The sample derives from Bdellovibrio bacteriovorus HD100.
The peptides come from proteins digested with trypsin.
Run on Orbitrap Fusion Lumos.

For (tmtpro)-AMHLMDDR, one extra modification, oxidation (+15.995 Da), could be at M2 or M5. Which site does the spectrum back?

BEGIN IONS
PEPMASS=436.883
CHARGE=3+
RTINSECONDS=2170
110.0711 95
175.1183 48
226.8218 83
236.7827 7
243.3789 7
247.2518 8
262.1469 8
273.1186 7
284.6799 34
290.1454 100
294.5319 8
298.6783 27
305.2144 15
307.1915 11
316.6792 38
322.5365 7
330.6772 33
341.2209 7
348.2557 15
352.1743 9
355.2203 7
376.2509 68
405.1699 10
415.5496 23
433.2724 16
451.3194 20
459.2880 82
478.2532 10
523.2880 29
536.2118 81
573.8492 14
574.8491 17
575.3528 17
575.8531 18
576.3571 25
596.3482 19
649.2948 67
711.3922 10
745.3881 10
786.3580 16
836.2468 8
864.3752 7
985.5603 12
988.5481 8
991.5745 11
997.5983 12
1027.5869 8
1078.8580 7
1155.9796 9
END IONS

Ion evidence (b3++ at 330.6772, y4 at 536.2118 and y5 at 649.2948) fits M2, not M5. The site is M2: (tmtpro)-AM(ox)HLMDDR.

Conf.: secure
Ions assigned:
H immonium	110.0711
y1	175.1183
y2-NH3	273.1186
y2	290.1454
cleaved tag	305.2144
b3++	330.6772
a1	348.2557
b1	376.2509
y3	405.1699
parent-CH4SO+++	415.5496
b2-CH4SO	459.2880
b2	523.2880
y4	536.2118
b3-CH4SO	596.3482
y5	649.2948
y6	786.3580